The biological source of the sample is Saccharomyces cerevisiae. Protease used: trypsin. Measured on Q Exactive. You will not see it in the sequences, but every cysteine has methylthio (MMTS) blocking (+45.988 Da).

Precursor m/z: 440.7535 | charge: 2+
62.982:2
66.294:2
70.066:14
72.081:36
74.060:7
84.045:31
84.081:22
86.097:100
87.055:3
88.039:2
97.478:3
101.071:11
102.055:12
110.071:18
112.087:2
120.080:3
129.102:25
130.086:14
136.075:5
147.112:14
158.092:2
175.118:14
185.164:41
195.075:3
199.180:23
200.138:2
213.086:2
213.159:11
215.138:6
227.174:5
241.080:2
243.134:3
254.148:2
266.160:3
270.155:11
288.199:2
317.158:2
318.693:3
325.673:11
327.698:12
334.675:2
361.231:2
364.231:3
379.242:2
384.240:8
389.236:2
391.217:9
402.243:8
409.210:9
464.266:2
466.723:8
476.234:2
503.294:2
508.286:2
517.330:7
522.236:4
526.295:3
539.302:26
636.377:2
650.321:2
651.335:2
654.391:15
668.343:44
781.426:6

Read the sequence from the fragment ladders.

The precursor appears at m/z 440.7535 with charge 2+; its neutral mass is 879.492 Da.

Reading from the C-terminal end, the y series starts at water plus a proton (19.018):
y1 175.118: +156.100 = R
y2 288.199: +113.081 = L/I
y3 402.243: +114.044 = N
y4 539.302: +137.059 = H
y5 668.343: +129.041 = E
y6 781.426: +113.083 = L/I
Mass difference, last y ion to MH+: 99.07 = V

Peptide: VIEHNLR | calculated mass: 879.493 Da. The masses do not tell L from I, so that choice is not read from the ladders.

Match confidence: high
Annotated peaks: V immonium at 72.08, E-H2O immonium at 84.05, L/I immonium at 86.10, N immonium at 87.06, E immonium at 102.06, H immonium at 110.07, R-NH3 immonium at 112.09, y1-NH3 at 158.09, y1 at 175.12, a2 at 185.16, b2 at 213.16, int(IE-CO) at 215.14, int(IE) at 243.13, y4++ at 270.16, y2 at 288.20, y5-H2O++ at 325.67, y5++ at 334.68, y6++ at 391.22, y3 at 402.24, y4 at 539.30, y5 at 668.34, y6 at 781.43